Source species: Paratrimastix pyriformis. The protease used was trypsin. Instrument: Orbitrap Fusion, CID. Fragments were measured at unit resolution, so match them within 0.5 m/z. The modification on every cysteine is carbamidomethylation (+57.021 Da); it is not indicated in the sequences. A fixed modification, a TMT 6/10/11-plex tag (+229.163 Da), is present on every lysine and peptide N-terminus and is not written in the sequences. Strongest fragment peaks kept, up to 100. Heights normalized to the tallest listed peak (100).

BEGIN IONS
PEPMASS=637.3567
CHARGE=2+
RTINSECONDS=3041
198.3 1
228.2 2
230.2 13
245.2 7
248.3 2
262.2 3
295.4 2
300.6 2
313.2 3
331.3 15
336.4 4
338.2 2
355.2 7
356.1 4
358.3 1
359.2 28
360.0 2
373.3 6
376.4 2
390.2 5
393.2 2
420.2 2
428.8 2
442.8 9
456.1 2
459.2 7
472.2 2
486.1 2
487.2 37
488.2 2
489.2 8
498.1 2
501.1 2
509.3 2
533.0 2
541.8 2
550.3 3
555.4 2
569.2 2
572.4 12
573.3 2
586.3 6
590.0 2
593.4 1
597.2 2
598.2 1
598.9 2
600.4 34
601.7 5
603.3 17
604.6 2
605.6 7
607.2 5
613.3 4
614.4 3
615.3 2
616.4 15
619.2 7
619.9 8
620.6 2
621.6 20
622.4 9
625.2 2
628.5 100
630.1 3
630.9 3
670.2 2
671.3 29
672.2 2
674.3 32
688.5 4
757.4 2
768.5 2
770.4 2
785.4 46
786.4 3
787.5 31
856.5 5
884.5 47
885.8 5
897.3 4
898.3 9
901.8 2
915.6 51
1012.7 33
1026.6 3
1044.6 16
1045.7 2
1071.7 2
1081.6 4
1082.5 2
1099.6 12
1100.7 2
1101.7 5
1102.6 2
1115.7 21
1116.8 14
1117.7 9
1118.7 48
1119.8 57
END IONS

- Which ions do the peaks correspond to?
  262.2 [y_2]; 390.2 [y_3]; 489.2 [y_4]; 603.3 [y_5]; 674.3 [y_6]; 787.5 [y_7]; 915.6 [y_8]; 359.2 [b_1]; 487.2 [b_2]; 600.4 [b_3]; 671.3 [b_4]; 785.4 [b_5]; 884.5 [b_6]; 1012.7 [b_7]; 1099.6 [b_8]; 586.3 [y_5-17]; 1081.6 [b_8-18]; 331.3 [a_1]; 459.2 [a_2]; 572.4 [a_3]; 757.4 [a_5]; 856.5 [a_6]; 628.5 [parent-18^2]; 360.0 [b_1+i]; 488.2 [b_2+i]; 672.2 [b_4+i]; 786.4 [b_5+i]; 1100.7 [b_8+i]

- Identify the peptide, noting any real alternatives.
  EQLANVQSR
Confidence: confident, 99%

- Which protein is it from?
  E3 ubiquitin-protein ligase HECTD1 (PAPYR_6347, A0ABQ8UI26), residues 270 to 278; it is shared, with other genes numbering 1.